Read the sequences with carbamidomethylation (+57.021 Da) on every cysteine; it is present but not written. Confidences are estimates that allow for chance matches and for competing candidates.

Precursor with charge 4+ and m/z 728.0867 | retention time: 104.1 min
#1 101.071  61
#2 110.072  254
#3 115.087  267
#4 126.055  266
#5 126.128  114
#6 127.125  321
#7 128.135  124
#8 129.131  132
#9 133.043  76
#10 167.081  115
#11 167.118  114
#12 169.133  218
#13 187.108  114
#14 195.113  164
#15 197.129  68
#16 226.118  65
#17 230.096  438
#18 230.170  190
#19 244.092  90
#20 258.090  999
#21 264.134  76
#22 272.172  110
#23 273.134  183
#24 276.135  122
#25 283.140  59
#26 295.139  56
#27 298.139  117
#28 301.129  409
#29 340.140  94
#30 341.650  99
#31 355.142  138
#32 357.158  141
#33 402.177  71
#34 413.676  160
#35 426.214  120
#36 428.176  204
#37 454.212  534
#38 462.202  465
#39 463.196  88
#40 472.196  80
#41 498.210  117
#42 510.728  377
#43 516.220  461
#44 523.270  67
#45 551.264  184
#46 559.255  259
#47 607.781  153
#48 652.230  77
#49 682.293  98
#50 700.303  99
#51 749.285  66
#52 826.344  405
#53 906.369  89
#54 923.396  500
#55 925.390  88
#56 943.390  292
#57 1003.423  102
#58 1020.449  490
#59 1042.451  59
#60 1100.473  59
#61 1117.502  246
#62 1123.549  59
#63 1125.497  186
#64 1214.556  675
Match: HYTNPSQDVTVPCPVPPPPPCCHPR (confidence 99%)
Intensity explained: 80% | Measured neutral mass: 2908.318 Da
Ion assignments: 272.172 is y2, 826.344 is y6, 413.676 is y6(2+), 923.396 is y7, 462.202 is y7(2+), 1020.449 is y8, 510.728 is y8(2+), 1117.502 is y9, 559.255 is y9(2+), 1214.556 is y10, 607.781 is y10(2+), 301.129 is b2, 402.177 is b3, 516.220 is b4, 700.303 is b6, 943.390 is b8, 472.196 is b8(2+), 1042.451 is b9, 906.369 is y7-NH3, 1003.423 is y8-NH3, 1100.473 is y9-NH3, 498.210 is b4-H2O, 682.293 is b6-H2O, 341.650 is b6-H2O(2+), 463.196 is b8-H2O(2+), 1125.497 is b10-H2O, 273.134 is a2, 167.118 is internal PP-CO, 169.133 is internal VP-CO, 195.113 is internal PP, 197.129 is internal VP, 230.096 is internal PC-CO, 244.092 is internal QD, 258.090 is internal PC, 355.142 is internal PCP, 357.158 is internal VPC, 428.176 is internal PSQD, 454.212 is internal VPCP, 551.264 is internal PCPVP, 652.230 is internal PPCCH, 749.285 is internal PPPCCH, 101.071 is imm Q, 110.072 is imm H, 133.043 is imm C(cam)

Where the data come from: The sample was taken from Homo sapiens. Conditions of this sample: material: induced sputum supernatant. MS2 fragmentation method: HCD.